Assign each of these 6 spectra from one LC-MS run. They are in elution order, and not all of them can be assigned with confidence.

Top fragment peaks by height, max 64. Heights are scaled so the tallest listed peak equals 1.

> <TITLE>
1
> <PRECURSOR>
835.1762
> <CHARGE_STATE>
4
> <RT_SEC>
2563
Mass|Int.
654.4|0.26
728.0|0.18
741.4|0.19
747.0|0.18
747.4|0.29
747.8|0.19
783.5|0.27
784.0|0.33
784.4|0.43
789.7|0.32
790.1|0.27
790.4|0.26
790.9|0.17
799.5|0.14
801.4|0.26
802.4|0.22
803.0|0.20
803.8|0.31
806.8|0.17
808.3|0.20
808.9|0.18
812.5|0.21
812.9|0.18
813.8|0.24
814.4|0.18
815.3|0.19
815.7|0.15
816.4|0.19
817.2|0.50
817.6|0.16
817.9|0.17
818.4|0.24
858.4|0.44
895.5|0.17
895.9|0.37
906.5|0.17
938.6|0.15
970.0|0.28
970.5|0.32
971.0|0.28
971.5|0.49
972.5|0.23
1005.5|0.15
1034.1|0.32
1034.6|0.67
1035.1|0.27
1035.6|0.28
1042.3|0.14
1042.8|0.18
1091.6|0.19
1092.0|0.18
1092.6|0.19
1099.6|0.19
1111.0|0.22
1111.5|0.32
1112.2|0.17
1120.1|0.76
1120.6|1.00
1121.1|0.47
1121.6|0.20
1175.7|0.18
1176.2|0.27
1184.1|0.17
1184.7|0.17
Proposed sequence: PVSIEQFGLQGDGAQNMIDLGITAEHVVEAAK 90%
Precursor mass error: +2.9 ppm
Peak identities: 654.4 b6 | 801.4 b7 | 858.4 b8 | 970.0 y18++ | 971.5 b9 | 972.5 b9 13C | 1005.5 y19++ | 1034.1 y20++ | 1091.6 y21++ | 1099.6 b10 | 1120.1 y22++ | 1184.1 y23++ or b23-H2O++

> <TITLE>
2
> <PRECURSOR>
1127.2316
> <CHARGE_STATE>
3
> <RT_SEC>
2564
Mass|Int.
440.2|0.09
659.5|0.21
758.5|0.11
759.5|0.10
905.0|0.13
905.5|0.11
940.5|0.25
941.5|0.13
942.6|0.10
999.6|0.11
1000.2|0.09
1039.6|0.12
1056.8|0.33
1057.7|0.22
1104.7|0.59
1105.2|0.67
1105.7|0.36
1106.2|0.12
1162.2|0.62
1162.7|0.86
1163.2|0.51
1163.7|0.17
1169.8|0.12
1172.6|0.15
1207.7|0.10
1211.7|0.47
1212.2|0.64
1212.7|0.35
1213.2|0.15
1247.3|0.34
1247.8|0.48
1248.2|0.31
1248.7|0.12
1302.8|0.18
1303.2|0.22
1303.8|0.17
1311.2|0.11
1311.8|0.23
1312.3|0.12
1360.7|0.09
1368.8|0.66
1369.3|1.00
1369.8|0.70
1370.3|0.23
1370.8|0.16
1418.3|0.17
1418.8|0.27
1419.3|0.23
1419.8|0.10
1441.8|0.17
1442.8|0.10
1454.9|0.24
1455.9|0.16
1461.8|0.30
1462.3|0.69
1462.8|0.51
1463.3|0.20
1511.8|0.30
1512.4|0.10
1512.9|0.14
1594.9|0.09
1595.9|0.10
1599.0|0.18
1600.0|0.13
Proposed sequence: ENNVSVDQ[Deamidated]AVDPINELTVAYHQLINETGPAK 40%; or EN[Deamidated]NVSVDQAVDPINELTVAYHQLINETGPAK 15%; or ENN[Deamidated]VSVDQAVDPINELTVAYHQLINETGPAK 15%; or ENNVSVDQAVDPIN[Deamidated]ELTVAYHQLINETGPAK 5%
The peaks do not settle the modification site.
Peak identities (first sequence): 440.2 b4-NH3 | 758.5 b7 | 940.5 b9-H2O or y26-H2O+++ | 999.6 y18++ | 1104.7 y20++ | 1162.2 y21++ | 1172.6 b11 | 1207.7 y11 | 1211.7 y22++ | 1247.3 y23++ | 1302.8 y24-H2O++ | 1311.8 y24++ | 1369.3 y25++ | 1418.8 y26++ | 1441.8 y13 | 1442.8 y13 13C | 1462.3 y27++ | 1511.8 y28++

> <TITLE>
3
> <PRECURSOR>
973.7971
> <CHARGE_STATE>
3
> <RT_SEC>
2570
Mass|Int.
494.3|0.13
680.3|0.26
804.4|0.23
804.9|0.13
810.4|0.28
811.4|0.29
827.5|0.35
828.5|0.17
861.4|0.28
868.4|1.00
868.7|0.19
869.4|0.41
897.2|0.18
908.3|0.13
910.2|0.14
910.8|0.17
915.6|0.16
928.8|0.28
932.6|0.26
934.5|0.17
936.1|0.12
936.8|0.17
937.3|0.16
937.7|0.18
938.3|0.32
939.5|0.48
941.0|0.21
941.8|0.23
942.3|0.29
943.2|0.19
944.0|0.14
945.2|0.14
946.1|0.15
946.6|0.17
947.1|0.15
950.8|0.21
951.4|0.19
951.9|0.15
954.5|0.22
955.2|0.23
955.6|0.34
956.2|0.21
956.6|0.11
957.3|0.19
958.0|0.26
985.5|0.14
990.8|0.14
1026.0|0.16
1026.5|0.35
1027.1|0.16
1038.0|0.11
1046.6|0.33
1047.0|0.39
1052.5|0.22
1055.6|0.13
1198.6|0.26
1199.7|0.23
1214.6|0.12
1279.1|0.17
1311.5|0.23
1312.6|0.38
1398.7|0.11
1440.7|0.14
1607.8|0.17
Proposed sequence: ANVDNDVVSANVLSPEEILAGMDAMSEK picked at isotope +1 80%; or ANVDNDVVSAN[Deamidated]VLSPEEILAGMDAMSEK 5%
Either deamidation, or the instrument picked a heavier isotope.
Peak identities (first sequence): 494.3 y4 | 680.3 y6 | 810.4 b8-NH3 | 811.4 y7 | 827.5 b8 | 828.5 b8 13C | 868.4 y8 | 939.5 y9 | 985.5 b10 | 990.8 b19++ | 1026.5 b20++ | 1046.6 y20++ | 1052.5 y10 | 1198.6 b12 | 1199.7 b12 13C | 1279.1 b25++ | 1311.5 b13 | 1398.7 b14 | 1607.8 y15

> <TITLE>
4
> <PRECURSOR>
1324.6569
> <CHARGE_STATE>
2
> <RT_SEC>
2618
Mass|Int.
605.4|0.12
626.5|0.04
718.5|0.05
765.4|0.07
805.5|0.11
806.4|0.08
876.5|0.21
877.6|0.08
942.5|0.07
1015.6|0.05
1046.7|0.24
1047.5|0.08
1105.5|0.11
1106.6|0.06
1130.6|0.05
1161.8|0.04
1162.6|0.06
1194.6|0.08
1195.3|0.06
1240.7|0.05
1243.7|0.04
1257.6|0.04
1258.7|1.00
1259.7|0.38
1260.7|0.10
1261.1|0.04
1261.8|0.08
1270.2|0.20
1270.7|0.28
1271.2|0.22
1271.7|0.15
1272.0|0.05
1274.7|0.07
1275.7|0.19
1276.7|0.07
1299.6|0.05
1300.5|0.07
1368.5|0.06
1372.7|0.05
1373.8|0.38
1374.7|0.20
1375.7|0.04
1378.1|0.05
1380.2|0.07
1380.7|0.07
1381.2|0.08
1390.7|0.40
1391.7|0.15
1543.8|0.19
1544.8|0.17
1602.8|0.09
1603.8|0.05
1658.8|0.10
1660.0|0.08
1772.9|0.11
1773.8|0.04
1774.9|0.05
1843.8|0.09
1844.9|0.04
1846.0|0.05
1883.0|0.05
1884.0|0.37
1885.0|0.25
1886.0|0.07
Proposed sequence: FLFLDEPQN[Deamidated]GLDPDGIASLSETLR 98%
Precursor mass error: -0.9 ppm
Peak identities: 605.4 y5 | 718.5 y6 | 765.4 b6 | 805.5 y7 | 876.5 y8 | 877.6 y8 13C | 942.5 y18++ | 1046.7 y10 | 1047.5 y10 13C | 1105.5 b9 | 1106.6 b9 13C | 1161.8 y11 | 1162.6 b10 | 1194.6 y22++ | 1240.7 y12-H2O | 1257.6 b11-H2O | 1258.7 y12 | 1259.7 y12 13C | 1275.7 b11 | 1276.7 b11 13C | 1372.7 b12-H2O | 1373.8 y13 | 1374.7 y13 13C | 1390.7 b12 | 1391.7 b12 13C | 1543.8 y15 | 1544.8 y15 13C | 1602.8 b14 | 1603.8 b14 13C | 1658.8 y16 | 1660.0 y16 13C | 1772.9 b16 | 1773.8 b16 13C | 1843.8 b17 | 1844.9 b17 13C | 1884.0 y18 | 1885.0 y18 13C

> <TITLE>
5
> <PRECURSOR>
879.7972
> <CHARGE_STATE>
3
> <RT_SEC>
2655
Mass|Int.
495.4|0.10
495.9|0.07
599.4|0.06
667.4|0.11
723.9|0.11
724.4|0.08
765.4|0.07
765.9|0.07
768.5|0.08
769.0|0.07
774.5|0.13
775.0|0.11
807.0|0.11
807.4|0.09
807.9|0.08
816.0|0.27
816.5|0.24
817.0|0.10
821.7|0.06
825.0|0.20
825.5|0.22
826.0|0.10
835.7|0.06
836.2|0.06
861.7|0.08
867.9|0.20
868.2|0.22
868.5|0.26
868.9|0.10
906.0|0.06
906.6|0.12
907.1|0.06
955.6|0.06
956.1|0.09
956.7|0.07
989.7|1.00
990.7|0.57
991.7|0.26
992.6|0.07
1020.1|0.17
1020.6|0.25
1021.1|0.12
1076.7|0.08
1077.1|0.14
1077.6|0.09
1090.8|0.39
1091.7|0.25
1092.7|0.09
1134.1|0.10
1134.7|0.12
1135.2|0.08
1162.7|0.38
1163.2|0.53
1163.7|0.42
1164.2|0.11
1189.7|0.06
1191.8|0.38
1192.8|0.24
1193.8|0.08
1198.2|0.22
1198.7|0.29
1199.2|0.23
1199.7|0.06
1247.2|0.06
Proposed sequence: none found

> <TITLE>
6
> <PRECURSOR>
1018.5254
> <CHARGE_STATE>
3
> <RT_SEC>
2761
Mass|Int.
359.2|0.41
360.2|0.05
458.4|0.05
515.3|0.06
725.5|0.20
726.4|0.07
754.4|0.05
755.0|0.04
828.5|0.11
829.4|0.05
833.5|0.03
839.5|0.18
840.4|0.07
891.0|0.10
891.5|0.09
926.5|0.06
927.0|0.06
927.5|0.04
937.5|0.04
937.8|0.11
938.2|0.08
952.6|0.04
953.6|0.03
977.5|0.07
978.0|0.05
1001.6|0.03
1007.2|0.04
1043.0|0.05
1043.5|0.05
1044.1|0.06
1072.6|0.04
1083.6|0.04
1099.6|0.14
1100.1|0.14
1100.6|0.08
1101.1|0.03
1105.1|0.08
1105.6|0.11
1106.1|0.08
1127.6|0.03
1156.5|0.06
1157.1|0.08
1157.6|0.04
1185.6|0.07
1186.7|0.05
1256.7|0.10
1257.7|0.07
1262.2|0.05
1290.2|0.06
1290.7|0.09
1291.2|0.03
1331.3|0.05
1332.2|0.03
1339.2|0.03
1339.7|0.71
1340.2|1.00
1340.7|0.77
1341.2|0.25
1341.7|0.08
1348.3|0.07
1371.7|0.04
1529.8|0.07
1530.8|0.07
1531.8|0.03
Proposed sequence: ILPEEDMPFLADGTPVDIM[Oxidation]LNPLGVPSR picked at isotope +1 90%
Peak identities: 359.2 y3 | 360.2 y3 13C | 458.4 y4 | 515.3 y5 | 725.5 y7 | 726.4 y7 13C | 828.5 b7 | 829.4 b7 13C | 839.5 y8 | 840.4 y8 13C | 952.6 y9 | 953.6 y9 13C | 977.5 b18++ | 1072.6 b9 | 1099.6 y10 | 1185.6 b10 | 1186.7 b10 13C | 1256.7 b11 | 1257.7 b11 13C | 1371.7 b12 | 1529.8 b14 | 1530.8 b14 13C

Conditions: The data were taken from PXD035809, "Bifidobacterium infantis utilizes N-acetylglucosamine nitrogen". Species listed for the study: Bifidobacterium longum subsp. infantis and Bifidobacterium longum subsp. infantis ATCC 15697 = JCM 1222 = DSM 20088. The protease here was trypsin. Data acquired on Orbitrap Fusion. Expect fragment mass errors of up to 0.5 m/z.